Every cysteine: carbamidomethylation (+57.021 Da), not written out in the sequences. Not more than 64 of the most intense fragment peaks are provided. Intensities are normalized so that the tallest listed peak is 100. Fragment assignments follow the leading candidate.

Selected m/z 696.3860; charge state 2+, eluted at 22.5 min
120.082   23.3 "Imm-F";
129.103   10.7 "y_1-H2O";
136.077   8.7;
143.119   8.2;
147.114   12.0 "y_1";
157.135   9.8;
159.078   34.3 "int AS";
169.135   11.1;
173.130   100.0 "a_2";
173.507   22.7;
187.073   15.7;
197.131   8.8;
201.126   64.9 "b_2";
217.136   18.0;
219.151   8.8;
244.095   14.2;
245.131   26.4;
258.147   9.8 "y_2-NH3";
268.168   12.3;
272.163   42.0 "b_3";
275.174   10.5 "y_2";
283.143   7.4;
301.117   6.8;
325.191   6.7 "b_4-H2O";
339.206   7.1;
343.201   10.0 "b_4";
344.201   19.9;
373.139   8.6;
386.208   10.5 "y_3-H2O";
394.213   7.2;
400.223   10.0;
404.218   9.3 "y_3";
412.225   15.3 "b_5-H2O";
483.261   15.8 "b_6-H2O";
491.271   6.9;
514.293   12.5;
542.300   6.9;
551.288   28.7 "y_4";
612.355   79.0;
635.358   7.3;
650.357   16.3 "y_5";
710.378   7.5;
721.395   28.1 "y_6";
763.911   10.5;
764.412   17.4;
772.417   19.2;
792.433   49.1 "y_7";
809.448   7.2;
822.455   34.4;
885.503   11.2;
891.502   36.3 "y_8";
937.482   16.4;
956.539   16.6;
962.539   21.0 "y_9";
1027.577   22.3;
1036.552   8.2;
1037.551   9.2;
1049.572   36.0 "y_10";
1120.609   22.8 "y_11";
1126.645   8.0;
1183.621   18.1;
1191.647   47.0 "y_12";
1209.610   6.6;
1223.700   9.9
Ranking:
1. TVAASAVAAVFEQK (confidence 0.99)
Modifications: none; Calculated monoisotopic mass: 1390.7456 Da; Mass error: +8.5 ppm; Explained intensity: 54%; Backbone bonds with an ion: 12 of 13; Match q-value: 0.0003; Precursor neutral mass: 1390.757 Da; Cleavage: one end was not made by the enzyme; Order taken from the database: T1-V2

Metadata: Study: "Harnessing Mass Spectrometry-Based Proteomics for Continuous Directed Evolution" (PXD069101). The sample was prepared from Saccharomyces cerevisiae. Yeast OrthoRep populations carrying the Arabidopsis methionine synthases AtMS1 or AtMS2 were continuously evolved under rising selenomethionine in methionine-free medium. Label-free untargeted proteomics compared evolved with unevolved (starter) populations of each enzyme to assess target enzyme abundance and host methionine metabolic adaptation. Sample conditions: method: nano C18 LC, Orbitrap Fusion DDA, label-free. The digesting enzyme was trypsin. Fragmented using HCD.